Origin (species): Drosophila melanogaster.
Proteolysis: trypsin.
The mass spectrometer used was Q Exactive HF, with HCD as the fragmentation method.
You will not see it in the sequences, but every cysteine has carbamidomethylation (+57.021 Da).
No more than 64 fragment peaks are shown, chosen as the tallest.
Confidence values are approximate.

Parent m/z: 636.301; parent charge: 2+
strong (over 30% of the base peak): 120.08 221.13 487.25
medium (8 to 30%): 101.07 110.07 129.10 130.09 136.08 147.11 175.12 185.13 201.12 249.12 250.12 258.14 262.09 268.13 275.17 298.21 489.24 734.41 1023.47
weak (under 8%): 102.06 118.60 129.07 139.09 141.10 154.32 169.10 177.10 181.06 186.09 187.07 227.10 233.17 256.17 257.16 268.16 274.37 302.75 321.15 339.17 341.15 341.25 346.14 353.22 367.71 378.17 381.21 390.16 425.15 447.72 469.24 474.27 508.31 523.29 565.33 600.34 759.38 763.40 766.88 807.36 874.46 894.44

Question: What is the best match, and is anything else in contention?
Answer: TFECPEYVVK (near certain, 99%)

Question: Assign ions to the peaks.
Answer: 221.13 [a2+]; 120.08 [imm. F]; 249.12 [b2+]; 734.41 [y6+]; 136.08 [imm. Y]; 129.10 [y1-H2O+]; 147.11 [y1+]; 1023.47 [y8+]; 130.09 [y1-NH3+]; 489.24 [internal PEYV]; 894.44 [y7+]; 102.06 [imm. E]; 227.10 [internal PE]; 378.17 [b3+]; 508.31 [y4+]; 367.71 [y6++]; 447.72 [y7++]

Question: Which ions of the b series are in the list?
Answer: b2 and b3.